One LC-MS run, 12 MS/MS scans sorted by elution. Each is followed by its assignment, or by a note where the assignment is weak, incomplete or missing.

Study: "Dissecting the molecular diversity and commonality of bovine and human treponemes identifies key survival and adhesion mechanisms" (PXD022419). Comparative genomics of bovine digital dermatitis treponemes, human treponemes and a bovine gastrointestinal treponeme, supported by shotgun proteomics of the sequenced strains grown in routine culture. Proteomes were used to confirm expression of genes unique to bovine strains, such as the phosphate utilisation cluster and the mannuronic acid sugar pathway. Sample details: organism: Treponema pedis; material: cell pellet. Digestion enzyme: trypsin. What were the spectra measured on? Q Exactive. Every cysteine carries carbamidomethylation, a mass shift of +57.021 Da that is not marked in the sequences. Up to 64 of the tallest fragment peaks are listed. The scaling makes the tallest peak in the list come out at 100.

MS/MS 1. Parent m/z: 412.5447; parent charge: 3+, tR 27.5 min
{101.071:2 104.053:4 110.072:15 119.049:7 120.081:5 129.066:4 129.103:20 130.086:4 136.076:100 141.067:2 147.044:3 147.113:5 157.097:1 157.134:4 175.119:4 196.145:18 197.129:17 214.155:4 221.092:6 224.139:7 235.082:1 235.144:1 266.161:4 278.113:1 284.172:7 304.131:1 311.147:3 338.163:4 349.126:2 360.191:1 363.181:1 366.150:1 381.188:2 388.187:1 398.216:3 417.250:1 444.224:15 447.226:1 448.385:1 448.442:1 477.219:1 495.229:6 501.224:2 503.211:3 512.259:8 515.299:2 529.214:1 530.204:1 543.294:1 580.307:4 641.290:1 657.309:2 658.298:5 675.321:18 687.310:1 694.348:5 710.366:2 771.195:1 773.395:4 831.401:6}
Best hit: QLYGVYNNHK
Conf.: secure, 99%
Share of listed intensity explained: 69%
Backbone bonds with an ion: 6 of 9
Residues whose order the peaks leave open: Q1-Y3, G4-V5
Interpreted peaks:
147.11: y1
284.17: y2
398.22: y3
512.26: y4
675.32: y5
338.16: y5++
831.40: y7
129.10: y1-H2O
130.09: y1-NH3
266.16: y2-H2O
381.19: y3-NH3
495.23: y4-NH3
658.30: y5-NH3
224.14: b2-H2O
388.19: b3-NH3
444.22: b4-H2O
543.29: b5-H2O
101.07: a1
214.16: a2
157.10: int. GV
221.09: int. YG
278.11: int. YN
366.15: int. NNH
529.21: int. YNNH
110.07: imm. H
136.08: imm. Y

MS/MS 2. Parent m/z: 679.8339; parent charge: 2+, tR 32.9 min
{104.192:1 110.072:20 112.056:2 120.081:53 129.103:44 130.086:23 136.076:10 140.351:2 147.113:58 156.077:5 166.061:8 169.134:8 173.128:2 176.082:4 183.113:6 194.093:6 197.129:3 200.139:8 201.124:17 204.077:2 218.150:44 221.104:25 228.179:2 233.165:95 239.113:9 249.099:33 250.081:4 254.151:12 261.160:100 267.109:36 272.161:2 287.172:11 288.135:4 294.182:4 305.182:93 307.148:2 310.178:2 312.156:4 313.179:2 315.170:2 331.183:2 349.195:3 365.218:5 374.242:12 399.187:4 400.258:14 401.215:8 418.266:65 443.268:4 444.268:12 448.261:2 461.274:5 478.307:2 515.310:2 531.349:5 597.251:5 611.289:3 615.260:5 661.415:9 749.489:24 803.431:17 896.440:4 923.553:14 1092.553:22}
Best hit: EHPVDSSELAFK
Conf.: secure, 99%
Share of listed intensity explained: 33%
Backbone bonds with an ion: 6 of 11
Residues whose order the peaks leave open: E1-H2, P3-V4, D5-E8
Interpreted peaks:
147.11: y1
294.18: y2
365.22: y3
478.31: y4
896.44: y8
1092.55: y10
267.11: b2
129.10: y1-H2O
130.09: y1-NH3
461.27: y4-NH3
249.10: b2-H2O
239.11: a2
312.16: int. PVD
399.19: int. PVDS
615.26: int. PVDSSE
110.07: imm. H
120.08: imm. F

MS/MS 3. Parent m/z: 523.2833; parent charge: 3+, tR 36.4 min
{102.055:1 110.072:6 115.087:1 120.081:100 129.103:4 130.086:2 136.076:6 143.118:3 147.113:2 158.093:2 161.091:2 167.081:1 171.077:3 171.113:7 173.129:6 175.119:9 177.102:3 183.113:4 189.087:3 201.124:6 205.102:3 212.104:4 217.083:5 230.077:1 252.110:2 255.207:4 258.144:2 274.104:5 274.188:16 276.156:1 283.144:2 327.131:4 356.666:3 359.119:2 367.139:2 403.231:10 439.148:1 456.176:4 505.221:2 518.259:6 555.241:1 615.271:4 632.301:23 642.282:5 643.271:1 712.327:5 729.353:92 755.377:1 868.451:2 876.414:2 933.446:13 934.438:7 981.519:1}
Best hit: VTSEGIILIHNDEK
Conf.: probable, 90%
Share of listed intensity explained: 11%
Backbone bonds with an ion: 8 of 13
Residues whose order the peaks leave open: V1-T2, S3-I6, N11-D12
Interpreted peaks:
147.11: y1
276.16: y2
505.22: y4
642.28: y5
755.38: y6
868.45: y7
981.52: y8
201.12: b2
129.10: y1-H2O
130.09: y1-NH3
258.14: y2-H2O
183.11: b2-H2O
173.13: a2
102.06: imm. E
110.07: imm. H
Likely interfering peptide: LGFPNDEVR (2+), giving b2 171.11, y1 175.12, y2 274.19, y3 403.23, y4 518.26, y5 632.30, y6 729.35, y8 933.45

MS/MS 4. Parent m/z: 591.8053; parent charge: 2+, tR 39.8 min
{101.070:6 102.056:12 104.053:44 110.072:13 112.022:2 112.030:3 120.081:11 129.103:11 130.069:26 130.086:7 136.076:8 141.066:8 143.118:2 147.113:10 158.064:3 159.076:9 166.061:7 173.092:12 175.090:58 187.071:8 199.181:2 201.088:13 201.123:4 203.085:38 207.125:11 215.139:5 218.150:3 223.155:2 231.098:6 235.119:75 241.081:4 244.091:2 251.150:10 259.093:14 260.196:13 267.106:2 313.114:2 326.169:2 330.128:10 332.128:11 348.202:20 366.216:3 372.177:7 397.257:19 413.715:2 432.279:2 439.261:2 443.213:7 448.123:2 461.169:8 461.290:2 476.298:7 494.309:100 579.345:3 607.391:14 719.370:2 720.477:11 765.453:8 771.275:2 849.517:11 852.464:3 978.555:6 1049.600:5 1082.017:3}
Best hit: ADGSSSVFTLAK
Conf.: probable, 90%
Share of listed intensity explained: 11%
Backbone bonds with an ion: 7 of 11
Residues whose order the peaks leave open: A1-D2, S6-V7, T9-L10
Interpreted peaks:
147.11: y1
218.15: y2
432.28: y4
579.35: y5
765.45: y7
187.07: b2
244.09: b3
129.10: y1-H2O
130.09: y1-NH3
201.12: y2-NH3
313.11: b4-H2O
159.08: a2
120.08: imm. F
Likely interfering peptide: MAEEIIPHLK (2+), giving b2 203.09, y2 260.20, b3 332.13, y3 397.26, b4 461.17, y4 494.31, y5 607.39, y6 720.48, y7 849.52, y8 978.56, y9 1049.60

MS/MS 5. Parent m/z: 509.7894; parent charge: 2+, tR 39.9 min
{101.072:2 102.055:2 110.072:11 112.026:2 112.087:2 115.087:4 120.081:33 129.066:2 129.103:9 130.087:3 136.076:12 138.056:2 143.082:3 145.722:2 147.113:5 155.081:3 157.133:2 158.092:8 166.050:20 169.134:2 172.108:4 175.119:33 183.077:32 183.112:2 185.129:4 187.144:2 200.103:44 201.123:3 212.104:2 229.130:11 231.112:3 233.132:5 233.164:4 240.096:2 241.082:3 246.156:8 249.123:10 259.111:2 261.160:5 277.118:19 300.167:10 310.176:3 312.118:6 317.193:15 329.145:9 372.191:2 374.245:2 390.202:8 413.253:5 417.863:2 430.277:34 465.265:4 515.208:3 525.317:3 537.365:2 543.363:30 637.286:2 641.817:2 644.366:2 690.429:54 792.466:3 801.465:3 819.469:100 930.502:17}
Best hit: AQEFILAAR
Conf.: secure, 99%
Share of listed intensity explained: 81%
Backbone bonds with an ion: 7 of 8
Residues whose order the peaks leave open: A1-Q2
Interpreted peaks:
175.12: y1
246.16: y2
317.19: y3
430.28: y4
543.36: y5
690.43: y6
819.47: y7
200.10: b2
329.15: b3
158.09: y1-NH3
229.13: y2-NH3
300.17: y3-NH3
413.25: y4-NH3
801.47: y7-H2O
930.50: y8-NH3
465.27: y8-H2O++
183.08: b2-NH3
312.12: b3-NH3
172.11: a2
115.09: int. AA-CO
143.08: int. AA
157.13: int. LA-CO
185.13: int. LA
233.16: int. FI-CO
249.12: int. EF-CO
261.16: int. FI
277.12: int. EF
372.19: int. EFI-H2O
374.25: int. FIL
390.20: int. EFI
101.07: imm. Q
102.06: imm. E
112.09: imm. R-NH3
120.08: imm. F

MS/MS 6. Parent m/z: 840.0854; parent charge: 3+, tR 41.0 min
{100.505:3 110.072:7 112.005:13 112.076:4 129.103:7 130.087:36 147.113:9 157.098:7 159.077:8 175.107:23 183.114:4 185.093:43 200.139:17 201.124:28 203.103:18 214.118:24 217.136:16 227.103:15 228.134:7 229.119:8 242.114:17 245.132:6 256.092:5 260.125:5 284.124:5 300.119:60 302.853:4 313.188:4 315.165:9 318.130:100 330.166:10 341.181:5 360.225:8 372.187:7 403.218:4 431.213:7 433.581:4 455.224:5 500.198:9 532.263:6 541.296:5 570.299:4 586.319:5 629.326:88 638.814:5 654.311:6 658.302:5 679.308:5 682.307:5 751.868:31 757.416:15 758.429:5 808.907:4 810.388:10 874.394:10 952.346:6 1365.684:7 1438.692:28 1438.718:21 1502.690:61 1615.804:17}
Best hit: TTDITGTVNLPEGTDM[Oxidation]VKPGDNVK
Conf.: probable, 90%
Share of listed intensity explained: 73%
Backbone bonds with an ion: 11 of 23
Residues whose order the peaks leave open: G6-N9, P11-E12, G13-V17, P19-D21, N22-V23
Interpreted peaks:
147.11: y1
360.23: y3
629.33: y6
315.17: y6++
757.42: y7
638.81: y12++
751.87: y14++
1615.80: y15
203.10: b2
318.13: b3
431.21: b4
532.26: b5
129.10: y1-H2O
130.09: y1-NH3
1438.72: y14-CH4SO
185.09: b2-H2O
300.12: b3-H2O
175.11: a2
403.22: a4
159.08: int. TG
183.11: int. TV-H2O
200.14: int. NL-CO
201.12: int. TV
214.12: int. VN
227.10: int. PE
228.13: int. NL
229.12: int. DI
242.11: int. TGT-H2O
260.13: int. TGT
284.12: int. PEG
330.17: int. TDI
372.19: int. GTVN
500.20: int. PEGTD

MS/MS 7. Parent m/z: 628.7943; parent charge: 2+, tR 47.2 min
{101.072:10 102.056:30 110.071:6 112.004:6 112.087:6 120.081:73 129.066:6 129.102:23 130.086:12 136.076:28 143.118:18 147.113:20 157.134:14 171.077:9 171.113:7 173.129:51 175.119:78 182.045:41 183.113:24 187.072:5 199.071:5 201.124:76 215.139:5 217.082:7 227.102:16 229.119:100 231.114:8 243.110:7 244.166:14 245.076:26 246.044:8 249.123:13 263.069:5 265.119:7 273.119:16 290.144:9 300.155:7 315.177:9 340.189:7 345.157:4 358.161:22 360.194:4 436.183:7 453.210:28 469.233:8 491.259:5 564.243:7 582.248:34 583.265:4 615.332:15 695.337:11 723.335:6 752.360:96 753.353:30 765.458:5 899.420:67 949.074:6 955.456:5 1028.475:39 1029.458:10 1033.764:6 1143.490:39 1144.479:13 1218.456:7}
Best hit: LDEFGIEYDR
Conf.: secure, 99%
Share of listed intensity explained: 64%
Backbone bonds with an ion: 9 of 9
Residues whose order the peaks leave open: none
Interpreted peaks:
175.12: y1
290.14: y2
453.21: y3
582.25: y4
695.34: y5
752.36: y6
899.42: y7
1028.48: y8
1143.49: y9
229.12: b2
358.16: b3
273.12: y2-NH3
436.18: y3-NH3
564.24: y4-H2O
201.12: a2
143.12: int. GI-CO
171.11: int. GI
217.08: int. DE-CO
245.08: int. DE
300.16: int. GIE
102.06: imm. E
112.09: imm. R-NH3
120.08: imm. F
136.08: imm. Y

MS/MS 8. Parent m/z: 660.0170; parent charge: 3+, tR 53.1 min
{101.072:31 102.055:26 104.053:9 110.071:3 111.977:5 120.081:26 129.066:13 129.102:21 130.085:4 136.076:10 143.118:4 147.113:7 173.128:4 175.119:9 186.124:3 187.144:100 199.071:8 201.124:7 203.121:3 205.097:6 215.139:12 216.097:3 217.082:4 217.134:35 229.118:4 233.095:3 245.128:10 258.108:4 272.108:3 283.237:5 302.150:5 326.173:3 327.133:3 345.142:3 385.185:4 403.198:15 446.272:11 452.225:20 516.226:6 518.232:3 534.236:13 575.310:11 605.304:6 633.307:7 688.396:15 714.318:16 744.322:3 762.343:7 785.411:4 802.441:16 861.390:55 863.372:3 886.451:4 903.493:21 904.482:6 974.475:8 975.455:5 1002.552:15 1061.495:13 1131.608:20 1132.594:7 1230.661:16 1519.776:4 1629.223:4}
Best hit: TLPFGTMVEVTNLENGKK
Conf.: secure, 99%
Share of listed intensity explained: 63%
Backbone bonds with an ion: 11 of 17
Residues whose order the peaks leave open: T1-L2, P3-F4, G5-M7, N15-K17
Interpreted peaks:
147.11: y1
446.27: y4
575.31: y5
688.40: y6
802.44: y7
903.49: y8
1002.55: y9
1131.61: y10
1230.66: y11
1519.78: y14
215.14: b2
129.10: y1-H2O
130.09: y1-NH3
785.41: y7-NH3
886.45: y8-NH3
187.14: a2
173.13: int. VT-CO
186.12: int. GK
201.12: int. VT
205.10: int. FG
216.10: int. TN
217.13: int. PF-CO
229.12: int. VE
233.10: int. TM
245.13: int. PF
302.15: int. PFG
403.20: int. PFGT
534.24: int. PFGTM
633.31: int. PFGTMV
102.06: imm. E
104.05: imm. M
120.08: imm. F

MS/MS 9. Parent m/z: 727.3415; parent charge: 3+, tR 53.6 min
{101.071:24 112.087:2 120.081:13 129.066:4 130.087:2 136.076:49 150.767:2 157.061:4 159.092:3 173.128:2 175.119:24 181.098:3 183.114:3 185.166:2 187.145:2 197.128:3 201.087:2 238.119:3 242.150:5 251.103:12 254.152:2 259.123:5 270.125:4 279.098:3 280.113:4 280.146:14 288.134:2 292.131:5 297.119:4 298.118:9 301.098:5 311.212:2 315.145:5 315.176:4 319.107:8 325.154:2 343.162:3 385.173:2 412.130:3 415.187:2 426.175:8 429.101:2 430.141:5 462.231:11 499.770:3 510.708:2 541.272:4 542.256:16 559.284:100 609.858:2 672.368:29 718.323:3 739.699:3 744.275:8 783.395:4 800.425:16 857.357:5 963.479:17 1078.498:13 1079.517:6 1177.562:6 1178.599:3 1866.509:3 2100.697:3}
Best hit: EWQCGTIQVDYQLPSAER
Conf.: probable, 90%
Share of listed intensity explained: 75%
Backbone bonds with an ion: 6 of 17
Residues whose order the peaks leave open: E1-D10, S15-E17
Interpreted peaks:
175.12: y1
462.23: y4
559.28: y5
280.15: y5++
672.37: y6
800.43: y7
963.48: y8
541.27: y5-H2O
542.26: y5-NH3
783.40: y7-NH3
298.12: b2-H2O
426.18: b3-H2O
744.28: b6-H2O
857.36: b7-H2O
288.13: a2
201.09: int. AE
242.15: int. IQ
251.10: int. DY-CO
279.10: int. DY
292.13: int. YQ
301.10: int. CGT-H2O
315.15: int. WQ
319.11: int. CGT
343.16: int. QVD
385.17: int. PSAE
101.07: imm. Q
112.09: imm. R-NH3
136.08: imm. Y
159.09: imm. W

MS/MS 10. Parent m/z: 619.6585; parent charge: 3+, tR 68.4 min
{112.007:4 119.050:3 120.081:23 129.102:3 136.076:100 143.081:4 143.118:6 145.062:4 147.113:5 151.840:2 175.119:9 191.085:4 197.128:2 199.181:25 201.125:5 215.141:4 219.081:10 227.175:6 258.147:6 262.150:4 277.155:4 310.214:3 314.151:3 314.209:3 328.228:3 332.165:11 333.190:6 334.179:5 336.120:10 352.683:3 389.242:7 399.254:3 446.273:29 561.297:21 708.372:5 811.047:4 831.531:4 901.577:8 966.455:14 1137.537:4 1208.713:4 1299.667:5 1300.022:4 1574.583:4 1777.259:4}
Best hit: IISMLYGLGSNFDIASR
Conf.: secure, 99%
Share of listed intensity explained: 73%
Backbone bonds with an ion: 9 of 16
Residues whose order the peaks leave open: M4-L8, G9-N11
Interpreted peaks:
175.12: y1
262.15: y2
333.19: y3
446.27: y4
561.30: y5
708.37: y6
966.46: y9
227.18: b2
314.21: b3
199.18: a2
145.06: int. GS
191.09: int. SM-CO
201.13: int. IS
219.08: int. SM
258.15: int. LGS
277.16: int. LY
332.17: int. ISM
334.18: int. LYG
120.08: imm. F
136.08: imm. Y

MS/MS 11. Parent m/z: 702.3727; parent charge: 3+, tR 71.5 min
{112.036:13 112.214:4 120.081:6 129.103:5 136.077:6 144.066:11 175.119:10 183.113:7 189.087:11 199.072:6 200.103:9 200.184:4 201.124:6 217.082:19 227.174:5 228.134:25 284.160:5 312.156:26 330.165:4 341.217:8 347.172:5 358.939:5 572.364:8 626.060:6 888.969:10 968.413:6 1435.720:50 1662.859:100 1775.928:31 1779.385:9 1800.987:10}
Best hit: DTLLNLAQFLSSDDLAGRR
Conf.: probable, 90%
Share of listed intensity explained: 78%
Backbone bonds with an ion: 6 of 18
Residues whose order the peaks leave open: D1-T2, N5-L6, A7-D14, L15-R18
Interpreted peaks:
175.12: y1
572.36: y5
1435.72: y13
1662.86: y15
1775.93: y16
217.08: b2
330.17: b3
199.07: b2-H2O
312.16: b3-H2O
189.09: a2
183.11: int. LS-H2O
200.10: int. AQ
201.12: int. LS
227.17: int. LL
228.13: int. LN
341.22: int. LLN
347.17: int. AQF
120.08: imm. F

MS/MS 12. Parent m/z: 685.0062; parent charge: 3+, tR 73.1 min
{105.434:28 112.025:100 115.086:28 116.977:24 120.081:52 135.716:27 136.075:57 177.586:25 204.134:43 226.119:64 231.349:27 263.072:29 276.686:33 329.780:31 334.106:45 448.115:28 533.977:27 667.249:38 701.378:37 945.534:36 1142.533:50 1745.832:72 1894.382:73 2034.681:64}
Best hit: M[Oxidation]DAYTPQLLDEGLAAMIGK
Conf.: uncertain, 60%
Interpreted peaks:
204.13: y2
263.07: b2
334.11: b3
136.08: imm. Y